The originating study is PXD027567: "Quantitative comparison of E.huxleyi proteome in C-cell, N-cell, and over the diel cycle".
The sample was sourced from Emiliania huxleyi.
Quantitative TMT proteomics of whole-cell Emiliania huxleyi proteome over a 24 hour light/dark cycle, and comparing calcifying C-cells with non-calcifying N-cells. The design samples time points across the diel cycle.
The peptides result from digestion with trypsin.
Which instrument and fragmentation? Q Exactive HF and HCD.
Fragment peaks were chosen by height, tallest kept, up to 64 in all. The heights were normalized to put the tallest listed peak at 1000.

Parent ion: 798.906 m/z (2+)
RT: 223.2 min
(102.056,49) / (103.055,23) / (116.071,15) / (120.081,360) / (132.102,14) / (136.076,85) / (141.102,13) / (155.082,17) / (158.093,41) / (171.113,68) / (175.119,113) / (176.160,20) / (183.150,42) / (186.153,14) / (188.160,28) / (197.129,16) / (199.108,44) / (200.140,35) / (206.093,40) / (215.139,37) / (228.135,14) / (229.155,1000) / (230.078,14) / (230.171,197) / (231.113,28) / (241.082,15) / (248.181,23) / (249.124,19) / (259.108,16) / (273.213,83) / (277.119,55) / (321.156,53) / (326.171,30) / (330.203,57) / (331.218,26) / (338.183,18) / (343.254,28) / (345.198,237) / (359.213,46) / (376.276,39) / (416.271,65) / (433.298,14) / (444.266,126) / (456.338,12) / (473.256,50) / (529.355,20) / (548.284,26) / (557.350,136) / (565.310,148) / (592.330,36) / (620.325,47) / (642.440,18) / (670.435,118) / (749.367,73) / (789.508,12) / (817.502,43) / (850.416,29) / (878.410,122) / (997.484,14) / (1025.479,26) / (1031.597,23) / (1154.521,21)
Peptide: (+229.16)-ENFEEFEITPL
Chance of being right: 0.99
Modifications: a TMT 6/10/11-plex tag on the N-terminus
Chemical formula: C71[13C]4H110N13[15N]O24
Observed mass: 1595.797 Da
Cleavage: one end was not made by the enzyme
Residues the ladder does not order: none
Ion assignments: 229.155 is y2; 120.081 is imm F; 230.171 is whole tag; 878.410 is b5; 749.367 is b4; 171.113 is int(TP-CO); 330.203 is y3; 277.119 is int(FE); 473.256 is b2; 102.056 is imm E; 620.325 is b3; 359.213 is b1; 199.108 is int(TP); 215.139 is int(IT); 592.330 is a3; 850.416 is a5; 1025.479 is b6; 331.218 is a1; 1154.521 is b7; 249.124 is int(FE-CO); 197.129 is int(IT-H2O); 259.108 is int(FE-H2O); 997.484 is a6; 132.102 is y1